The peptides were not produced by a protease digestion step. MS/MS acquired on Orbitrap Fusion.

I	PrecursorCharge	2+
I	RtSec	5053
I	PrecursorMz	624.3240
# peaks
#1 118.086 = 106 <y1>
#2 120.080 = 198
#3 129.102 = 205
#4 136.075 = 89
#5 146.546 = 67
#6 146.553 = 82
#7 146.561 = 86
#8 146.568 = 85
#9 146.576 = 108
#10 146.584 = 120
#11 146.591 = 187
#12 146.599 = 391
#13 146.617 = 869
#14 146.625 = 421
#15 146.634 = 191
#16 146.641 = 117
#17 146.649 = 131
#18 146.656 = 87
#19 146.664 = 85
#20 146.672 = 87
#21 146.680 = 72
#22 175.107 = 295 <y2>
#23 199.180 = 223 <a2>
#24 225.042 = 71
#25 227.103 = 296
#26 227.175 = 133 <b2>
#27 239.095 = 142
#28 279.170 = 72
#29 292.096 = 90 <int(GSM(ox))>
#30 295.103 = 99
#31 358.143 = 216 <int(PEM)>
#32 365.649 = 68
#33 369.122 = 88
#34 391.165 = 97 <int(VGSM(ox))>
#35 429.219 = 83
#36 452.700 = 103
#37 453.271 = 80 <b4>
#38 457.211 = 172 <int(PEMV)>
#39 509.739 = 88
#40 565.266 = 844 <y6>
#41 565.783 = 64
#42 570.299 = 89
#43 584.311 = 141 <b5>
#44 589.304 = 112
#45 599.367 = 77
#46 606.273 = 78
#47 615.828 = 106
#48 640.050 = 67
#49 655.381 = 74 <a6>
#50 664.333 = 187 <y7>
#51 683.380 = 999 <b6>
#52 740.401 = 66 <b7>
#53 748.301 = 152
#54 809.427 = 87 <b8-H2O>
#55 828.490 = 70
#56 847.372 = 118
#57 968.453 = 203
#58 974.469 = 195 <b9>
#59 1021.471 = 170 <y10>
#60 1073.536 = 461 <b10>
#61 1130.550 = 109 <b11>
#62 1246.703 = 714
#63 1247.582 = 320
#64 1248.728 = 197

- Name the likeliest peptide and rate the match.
  ILPEMVGSM(ox)VGV (confidence 99%)

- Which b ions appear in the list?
  b2, b4, b5, b6, b7, b9, b10 and b11.

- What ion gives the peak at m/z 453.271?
  The identity of the m/z 453.271 peak is b4: the first 4 residues (ILPE), charge 1+.